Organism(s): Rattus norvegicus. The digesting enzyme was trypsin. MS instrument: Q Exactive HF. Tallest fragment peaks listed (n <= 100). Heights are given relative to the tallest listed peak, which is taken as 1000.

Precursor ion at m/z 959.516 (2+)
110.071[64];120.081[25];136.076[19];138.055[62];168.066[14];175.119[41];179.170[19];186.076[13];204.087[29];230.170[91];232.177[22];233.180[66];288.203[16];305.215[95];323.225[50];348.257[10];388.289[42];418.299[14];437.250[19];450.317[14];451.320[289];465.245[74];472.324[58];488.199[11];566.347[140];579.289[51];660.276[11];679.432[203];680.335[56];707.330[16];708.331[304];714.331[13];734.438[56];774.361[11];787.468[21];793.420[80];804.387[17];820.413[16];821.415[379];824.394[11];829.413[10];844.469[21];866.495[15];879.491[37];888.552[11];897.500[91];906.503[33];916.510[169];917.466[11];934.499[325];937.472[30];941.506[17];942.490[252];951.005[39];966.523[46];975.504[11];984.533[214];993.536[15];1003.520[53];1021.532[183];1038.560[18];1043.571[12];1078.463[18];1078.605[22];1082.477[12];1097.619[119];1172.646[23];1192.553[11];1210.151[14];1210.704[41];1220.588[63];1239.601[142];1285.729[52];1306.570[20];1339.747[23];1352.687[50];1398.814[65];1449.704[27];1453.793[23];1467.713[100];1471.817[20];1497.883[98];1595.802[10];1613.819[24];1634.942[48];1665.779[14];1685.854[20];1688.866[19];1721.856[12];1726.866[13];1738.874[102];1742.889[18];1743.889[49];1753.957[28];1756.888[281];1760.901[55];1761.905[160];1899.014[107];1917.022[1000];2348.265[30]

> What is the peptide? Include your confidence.
1. [TMTpro]-C[Carbamidomethyl]NEIISW[Dioxidation]LDK[TMTpro]	0.90

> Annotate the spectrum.
305.22 = tag ion, 437.25 = a1, 451.32 = y1, 465.25 = b1, 566.35 = y2, 579.29 = b2, 679.43 = y3, 680.34 = a3, 708.33 = b3, 793.42 = a4, 804.39 = b4-NH3, 821.42 = b4, 879.49 = y4-H2O, 897.50 = y4, 906.50 = a5, 917.47 = b5-NH3, 934.50 = b5, 951.01 = parent-NH3++, 966.52 = y5-H2O, 984.53 = y5, 993.54 = a6, 1003.52 = b6-H2O, 1021.53 = b6, 1097.62 = y6, 1210.70 = y7, 1239.60 = b7, 1339.75 = y8, 1352.69 = b8, 1449.70 = b9-H2O, 1453.79 = y9, 1467.71 = b9

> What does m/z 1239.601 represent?
The peak at m/z 1239.601 comes from b7, that is, the first 7 residues (CNEIISW), charge 1+.

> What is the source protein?
Heat shock cognate 71 kDa protein (Hspa8, P63018), residues 574 to 583 (not unique: other genes encoding it, 4).